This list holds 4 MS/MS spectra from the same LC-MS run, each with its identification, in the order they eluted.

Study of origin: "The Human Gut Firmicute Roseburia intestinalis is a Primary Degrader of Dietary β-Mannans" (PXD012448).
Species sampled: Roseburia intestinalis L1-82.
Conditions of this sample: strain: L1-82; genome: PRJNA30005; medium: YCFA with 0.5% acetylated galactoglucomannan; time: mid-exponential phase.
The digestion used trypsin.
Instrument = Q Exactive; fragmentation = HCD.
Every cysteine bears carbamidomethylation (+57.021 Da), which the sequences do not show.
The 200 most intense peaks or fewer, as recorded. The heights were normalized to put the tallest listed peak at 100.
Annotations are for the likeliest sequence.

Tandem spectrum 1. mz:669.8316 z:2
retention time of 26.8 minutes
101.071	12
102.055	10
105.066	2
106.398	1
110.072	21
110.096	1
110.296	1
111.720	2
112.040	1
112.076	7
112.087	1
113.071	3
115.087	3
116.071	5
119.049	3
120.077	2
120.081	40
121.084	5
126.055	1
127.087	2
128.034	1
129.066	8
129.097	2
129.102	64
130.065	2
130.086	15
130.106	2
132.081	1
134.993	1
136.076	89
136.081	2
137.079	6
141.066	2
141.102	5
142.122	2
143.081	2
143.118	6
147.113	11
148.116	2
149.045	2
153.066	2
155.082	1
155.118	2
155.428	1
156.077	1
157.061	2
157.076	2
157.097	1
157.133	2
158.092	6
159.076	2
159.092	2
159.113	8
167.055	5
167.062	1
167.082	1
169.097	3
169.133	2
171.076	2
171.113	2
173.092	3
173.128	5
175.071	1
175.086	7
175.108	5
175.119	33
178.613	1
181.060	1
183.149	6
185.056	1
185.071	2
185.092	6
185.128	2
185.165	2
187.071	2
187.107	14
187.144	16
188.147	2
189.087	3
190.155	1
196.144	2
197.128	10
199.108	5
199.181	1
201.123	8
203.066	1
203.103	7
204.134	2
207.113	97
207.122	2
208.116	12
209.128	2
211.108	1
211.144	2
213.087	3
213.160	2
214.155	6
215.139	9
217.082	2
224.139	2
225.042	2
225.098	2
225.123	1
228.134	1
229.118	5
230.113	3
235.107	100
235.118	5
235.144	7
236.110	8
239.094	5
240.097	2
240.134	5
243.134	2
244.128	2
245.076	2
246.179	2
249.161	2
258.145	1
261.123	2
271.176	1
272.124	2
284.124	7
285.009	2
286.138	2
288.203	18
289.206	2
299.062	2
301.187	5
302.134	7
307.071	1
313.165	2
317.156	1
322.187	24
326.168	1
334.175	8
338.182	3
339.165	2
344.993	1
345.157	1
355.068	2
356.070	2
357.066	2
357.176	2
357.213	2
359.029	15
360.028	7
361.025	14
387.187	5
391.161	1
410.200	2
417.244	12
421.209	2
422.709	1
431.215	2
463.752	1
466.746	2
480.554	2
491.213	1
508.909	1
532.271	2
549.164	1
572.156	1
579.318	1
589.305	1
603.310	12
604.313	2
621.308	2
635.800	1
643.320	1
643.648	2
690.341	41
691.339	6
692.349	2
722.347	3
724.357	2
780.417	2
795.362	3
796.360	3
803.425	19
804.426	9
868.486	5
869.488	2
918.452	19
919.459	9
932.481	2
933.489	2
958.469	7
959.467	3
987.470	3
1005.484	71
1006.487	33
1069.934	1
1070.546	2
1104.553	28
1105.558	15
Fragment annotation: 102.055 [Imm-E]; 112.087 [Imm-R-NH3]; 136.076 [Imm-Y]; 137.079 [Imm-Y M+1]; 141.066 [internal-SA-H2O]; 158.092 [y1-NH3]; 159.076 [internal-SA]; 159.113 [internal-VS-CO]; 169.097 [internal-VS-H2O]; 173.128 [internal-LS-CO]; 175.071 [internal-SD-CO]; 175.119 [y1]; 185.056 [internal-SD-H2O]; 187.071 [internal-AD]; 187.107 [internal-VS]; 201.123 [internal-LS]; 203.066 [internal-SD]; 207.113 [a2]; 208.116 [a2 M+1]; 215.139 [internal-EI-CO]; 217.082 [internal-DE-CO]; 225.123 [internal-EI-H2O]; 229.118 [internal-DL]; 235.107 [b2]; 236.110 [b2 M+1]; 243.134 [internal-EI]; 245.076 [internal-DE]; 271.176 [y2-NH3]; 284.124 [internal-VSD-H2O]; 288.203 [y2]; 289.206 [y2 M+1]; 302.134 [internal-VSD]; 334.175 [b3]; 387.187 [internal-DLSA]; 417.244 [y3]; 421.209 [b4]; 532.271 [y4]; 603.310 [y5]; 604.313 [y5 M+1]; 690.341 [y6]; 691.339 [y6 M+1]; 692.349 [y6 M+2]; 803.425 [y7]; 804.426 [y7 M+1]; 918.452 [y8]; 919.459 [y8 M+1]; 987.470 [y9-H2O]; 1005.484 [y9]; 1006.487 [y9 M+1]; 1104.553 [y10]; 1105.558 [y10 M+1]
Leading candidate: AYVSDLSADEIR (high)
Molecular formula: C57H91N15O22; Precursor mass error: +1.7 ppm; Protein match: Glutamine--tRNA ligase (glnS, C7GGI6); Organism: Roseburia intestinalis; Order taken from the database: A1-Y2

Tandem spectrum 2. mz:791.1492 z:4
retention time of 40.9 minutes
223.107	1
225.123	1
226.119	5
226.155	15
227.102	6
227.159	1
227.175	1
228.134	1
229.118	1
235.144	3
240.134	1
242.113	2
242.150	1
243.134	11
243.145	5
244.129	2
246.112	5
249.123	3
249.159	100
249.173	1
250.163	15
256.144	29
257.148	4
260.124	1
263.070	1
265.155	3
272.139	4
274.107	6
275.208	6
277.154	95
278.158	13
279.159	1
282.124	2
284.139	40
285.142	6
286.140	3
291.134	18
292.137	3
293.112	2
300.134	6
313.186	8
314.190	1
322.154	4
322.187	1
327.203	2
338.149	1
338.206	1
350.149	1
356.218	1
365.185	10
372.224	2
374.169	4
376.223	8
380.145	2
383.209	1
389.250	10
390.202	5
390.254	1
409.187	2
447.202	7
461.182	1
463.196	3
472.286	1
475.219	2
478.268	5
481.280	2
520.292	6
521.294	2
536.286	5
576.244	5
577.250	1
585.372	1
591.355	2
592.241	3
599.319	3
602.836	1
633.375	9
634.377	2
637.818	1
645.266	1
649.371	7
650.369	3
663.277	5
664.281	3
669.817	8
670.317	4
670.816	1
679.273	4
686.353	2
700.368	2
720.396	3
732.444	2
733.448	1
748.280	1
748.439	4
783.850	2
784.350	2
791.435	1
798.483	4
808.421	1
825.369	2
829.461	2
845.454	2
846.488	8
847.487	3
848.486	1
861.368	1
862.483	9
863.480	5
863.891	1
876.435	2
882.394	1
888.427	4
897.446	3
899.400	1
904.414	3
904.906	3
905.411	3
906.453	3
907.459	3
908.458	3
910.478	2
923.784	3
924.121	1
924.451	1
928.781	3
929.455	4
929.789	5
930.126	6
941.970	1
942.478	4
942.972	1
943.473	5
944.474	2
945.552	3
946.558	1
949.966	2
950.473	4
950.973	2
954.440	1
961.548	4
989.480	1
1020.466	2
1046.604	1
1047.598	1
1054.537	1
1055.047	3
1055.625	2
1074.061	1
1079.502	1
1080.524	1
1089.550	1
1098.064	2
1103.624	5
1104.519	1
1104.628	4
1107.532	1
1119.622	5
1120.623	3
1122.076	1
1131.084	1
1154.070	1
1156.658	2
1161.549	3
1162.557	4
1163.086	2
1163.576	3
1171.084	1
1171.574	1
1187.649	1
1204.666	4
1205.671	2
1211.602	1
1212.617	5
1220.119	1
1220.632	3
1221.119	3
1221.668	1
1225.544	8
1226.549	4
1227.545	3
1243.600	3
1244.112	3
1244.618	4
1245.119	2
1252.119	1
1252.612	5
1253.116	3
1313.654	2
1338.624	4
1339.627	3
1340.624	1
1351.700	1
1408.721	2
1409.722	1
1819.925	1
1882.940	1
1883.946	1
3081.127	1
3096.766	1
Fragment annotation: 226.155 [internal-PK]; 227.102 [internal-PE]; 227.159 [internal-PK M+1]; 242.113 [internal-TGT-H2O]; 243.145 [internal-NK]; 249.123 [internal-FT]; 249.159 [a2]; 250.163 [a2 M+1]; 256.144 [internal-PW-CO]; 257.148 [internal-PW-CO M+1]; 260.124 [internal-TGT]; 275.208 [y2]; 277.154 [b2]; 278.158 [b2 M+1]; 279.159 [b2 M+2]; 284.139 [internal-PW]; 285.142 [internal-PW M+1]; 293.112 [internal-YE]; 313.186 [internal-SPK]; 314.190 [internal-SPK M+1]; 322.154 [internal-WY-CO]; 327.203 [internal-NVL]; 350.149 [internal-WY]; 372.224 [y3-NH3]; 374.169 [internal-PEF]; 376.223 [b3]; 380.145 [internal-YES]; 383.209 [internal-VPW]; 389.250 [y3]; 390.254 [y3 M+1]; 447.202 [internal-PWY]; 472.286 [y4-CH4SO]; 475.219 [internal-PEFT]; 481.280 [y8++]; 536.286 [y4]; 576.244 [internal-PWYE]; 577.250 [internal-PWYE M+1]; 585.372 [y5-CH4SO]; 599.319 [internal-PKPEF]; 649.371 [y5]; 650.369 [y5 M+1]; 663.277 [internal-PWYES]; 664.281 [internal-PWYES M+1]; 679.273 [internal-PEFTGM[Oxidation]]; 700.368 [internal-PKPEFT]; 748.439 [y6]; 798.483 [y7-CH4SO]; 845.454 [y7-NH3]; 862.483 [y7]; 863.480 [y7 M+1]; 929.455 [y24+++]; 929.789 [y24+++ M+1]; 930.126 [y24+++ M+2]; 949.966 [y17++]; 950.473 [y17++ M+1]; 950.973 [y17++ M+2]; 961.548 [y8]; 1055.625 [y10-CH4SO]; 1119.622 [y10]; 1120.623 [y10 M+1]; 1220.119 [y22-CH4SO++]; 1243.600 [y22-NH3++]; 1244.112 [y22-NH3++ M+1]; 1244.618 [y22-NH3++ M+2]; 1245.119 [y22-NH3++ M+3]; 1252.119 [y22++]; 1313.654 [b23++]
Leading candidate: LYVPWYESPKPEFTGM[Oxidation]TGTVNVLM[Oxidation]NKK (fairly high)
Molecular formula: C145H221N33O42S2; Precursor mass error: +2.0 ppm; Protein match: Uncharacterized protein (RIL182_01434, C7GGY8); Organism: Roseburia intestinalis; Order taken from the database: L1-Y2, P4-W5, Y6-K10, P11-T17, G18-T19

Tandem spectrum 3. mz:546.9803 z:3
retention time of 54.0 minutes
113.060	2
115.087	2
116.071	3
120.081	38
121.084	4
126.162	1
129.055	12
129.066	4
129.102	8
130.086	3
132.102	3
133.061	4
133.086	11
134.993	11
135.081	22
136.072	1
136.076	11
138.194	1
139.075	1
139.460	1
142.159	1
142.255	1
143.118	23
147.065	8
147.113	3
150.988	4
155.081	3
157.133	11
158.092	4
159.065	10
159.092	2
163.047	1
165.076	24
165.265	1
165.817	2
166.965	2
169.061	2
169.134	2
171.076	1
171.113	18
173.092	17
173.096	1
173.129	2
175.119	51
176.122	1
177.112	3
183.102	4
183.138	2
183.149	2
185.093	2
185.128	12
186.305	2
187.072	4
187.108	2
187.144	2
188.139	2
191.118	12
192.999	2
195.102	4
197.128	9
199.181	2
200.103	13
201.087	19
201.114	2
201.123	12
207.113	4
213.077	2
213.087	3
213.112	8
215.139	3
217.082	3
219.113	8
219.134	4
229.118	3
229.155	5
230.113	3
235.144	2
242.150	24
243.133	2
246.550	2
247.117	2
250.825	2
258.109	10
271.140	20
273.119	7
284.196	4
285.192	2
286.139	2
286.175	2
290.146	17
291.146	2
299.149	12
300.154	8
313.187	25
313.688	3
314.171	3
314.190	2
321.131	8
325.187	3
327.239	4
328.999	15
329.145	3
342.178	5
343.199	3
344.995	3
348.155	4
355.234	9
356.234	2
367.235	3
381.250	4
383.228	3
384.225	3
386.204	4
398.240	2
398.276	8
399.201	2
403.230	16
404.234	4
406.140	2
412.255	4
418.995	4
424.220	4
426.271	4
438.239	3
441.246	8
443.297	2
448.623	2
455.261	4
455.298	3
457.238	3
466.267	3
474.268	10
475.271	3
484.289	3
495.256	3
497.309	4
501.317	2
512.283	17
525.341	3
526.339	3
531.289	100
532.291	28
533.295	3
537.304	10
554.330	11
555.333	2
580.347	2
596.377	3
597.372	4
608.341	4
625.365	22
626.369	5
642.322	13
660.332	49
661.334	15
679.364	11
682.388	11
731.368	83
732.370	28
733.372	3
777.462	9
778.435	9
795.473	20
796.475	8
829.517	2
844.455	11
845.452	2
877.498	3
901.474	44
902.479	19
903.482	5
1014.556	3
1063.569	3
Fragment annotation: 129.066 [internal-GA]; 143.118 [a2]; 157.133 [internal-IA-CO]; 158.092 [y1-NH3]; 169.061 [internal-EG-H2O]; 171.113 [b2]; 173.092 [internal-AE-CO]; 175.119 [y1]; 176.122 [y1 M+1]; 185.128 [internal-IA]; 187.072 [internal-EG]; 200.103 [internal-AQ]; 201.087 [internal-AE]; 201.123 [internal-LD-CO]; 229.118 [internal-LD]; 242.150 [internal-GIA]; 258.109 [internal-AEG]; 271.140 [internal-AAQ]; 273.119 [y2-NH3]; 284.196 [b3]; 290.146 [y2]; 300.154 [internal-ALD]; 313.187 [internal-QAL]; 314.171 [internal-IAE]; 314.190 [internal-QAL M+1]; 327.239 [a4]; 329.145 [internal-AEGA]; 342.178 [internal-AAQA]; 355.234 [b4]; 356.234 [b4 M+1]; 384.225 [internal-IAAQ]; 386.204 [y3-NH3]; 398.276 [a5]; 403.230 [y3]; 404.234 [y3 M+1]; 426.271 [b5]; 457.238 [y4-NH3]; 474.268 [y4]; 475.271 [y4 M+1]; 531.289 [y5]; 532.291 [y5 M+1]; 533.295 [y5 M+2]; 537.304 [b6-NH3]; 554.330 [b6]; 555.333 [b6 M+1]; 597.372 [a7]; 608.341 [b7-NH3]; 625.365 [b7]; 626.369 [b7 M+1]; 642.322 [y6-H2O]; 660.332 [y6]; 661.334 [y6 M+1]; 731.368 [y7]; 732.370 [y7 M+1]; 733.372 [y7 M+2]; 777.462 [b9-H2O]; 795.473 [b9]; 796.475 [b9 M+1]; 844.455 [y8]; 845.452 [y8 M+1]; 901.474 [y9]; 902.479 [y9 M+1]; 903.482 [y9 M+2]; 1014.556 [y10]
Leading candidate: IGIAAQALGIAEGALDR (high)
Molecular formula: C71H123N21O23; Precursor mass error: +5.5 ppm; Protein match: Acyl-CoA dehydrogenase, C-terminal domain protein (bcd, C7G575); Organism: Roseburia intestinalis; Order taken from the database: I1-G2

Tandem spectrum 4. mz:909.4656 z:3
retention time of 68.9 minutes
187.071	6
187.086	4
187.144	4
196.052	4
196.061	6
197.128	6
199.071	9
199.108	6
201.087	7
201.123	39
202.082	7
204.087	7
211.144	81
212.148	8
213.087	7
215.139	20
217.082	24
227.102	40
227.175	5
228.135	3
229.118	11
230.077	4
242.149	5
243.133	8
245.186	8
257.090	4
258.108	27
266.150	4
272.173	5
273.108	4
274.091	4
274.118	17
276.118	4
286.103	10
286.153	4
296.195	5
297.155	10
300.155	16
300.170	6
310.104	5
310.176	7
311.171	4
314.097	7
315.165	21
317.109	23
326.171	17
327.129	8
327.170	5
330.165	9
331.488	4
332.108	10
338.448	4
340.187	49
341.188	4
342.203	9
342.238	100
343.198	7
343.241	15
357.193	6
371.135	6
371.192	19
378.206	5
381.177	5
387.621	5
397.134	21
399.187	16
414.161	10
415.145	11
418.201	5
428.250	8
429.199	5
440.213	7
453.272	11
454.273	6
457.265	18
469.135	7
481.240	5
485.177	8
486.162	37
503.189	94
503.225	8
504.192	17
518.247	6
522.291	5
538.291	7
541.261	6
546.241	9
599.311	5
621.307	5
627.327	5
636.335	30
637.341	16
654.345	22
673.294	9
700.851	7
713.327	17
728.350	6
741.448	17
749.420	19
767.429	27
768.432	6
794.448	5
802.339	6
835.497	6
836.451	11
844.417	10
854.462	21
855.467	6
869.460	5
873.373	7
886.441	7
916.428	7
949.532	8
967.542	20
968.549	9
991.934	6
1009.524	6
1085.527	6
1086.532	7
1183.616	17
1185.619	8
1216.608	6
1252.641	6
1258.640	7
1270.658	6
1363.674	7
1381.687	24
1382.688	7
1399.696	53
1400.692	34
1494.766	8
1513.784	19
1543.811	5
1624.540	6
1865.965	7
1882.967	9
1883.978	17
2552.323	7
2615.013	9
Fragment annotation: 187.071 [b2]; 227.175 [y2-H2O]; 245.186 [y2]; 258.108 [internal-AEG]; 297.155 [b3-H2O]; 300.155 [internal-EGI]; 314.097 [internal-DSE-H2O]; 315.165 [b3]; 317.109 [internal-SND]; 326.171 [internal-DPI]; 327.129 [internal-NDP]; 330.165 [internal-LTD]; 332.108 [internal-DSE]; 340.187 [internal-PEI]; 341.188 [internal-PEI M+1]; 342.238 [y3]; 343.241 [y3 M+1]; 357.193 [internal-GIW]; 371.192 [internal-IAEG]; 414.161 [internal-SNDP]; 440.213 [internal-NDPI]; 453.272 [internal-PEIL]; 454.273 [internal-PEIL M+1]; 457.265 [y4]; 503.189 [internal-WSND]; 504.192 [internal-WSND M+1]; 541.261 [b5]; 636.335 [b6-H2O]; 637.341 [b6-H2O M+1]; 654.345 [b6]; 749.420 [b7-H2O]; 767.429 [b7]; 768.432 [b7 M+1]; 836.451 [b8-H2O]; 844.417 [y7]; 854.462 [b8]; 855.467 [b8 M+1]; 949.532 [b9-H2O]; 967.542 [b9]; 968.549 [b9 M+1]; 1183.616 [b11]; 1252.641 [b12-H2O]; 1270.658 [b12]; 1381.687 [b13-H2O]; 1382.688 [b13-H2O M+1]; 1399.696 [b13]; 1400.692 [b13 M+1]; 1494.766 [b14-H2O]; 1882.967 [b18]; 1883.978 [b18 M+1]
Leading candidate: EGKPEILSLTDSEIAEGIWSNDPIL (high)
Molecular formula: C121H192N28O43; Precursor mass error: +1.9 ppm; Order taken from the database: E1-G2, P4-E5, T10-D11, I14-I18, W19-N21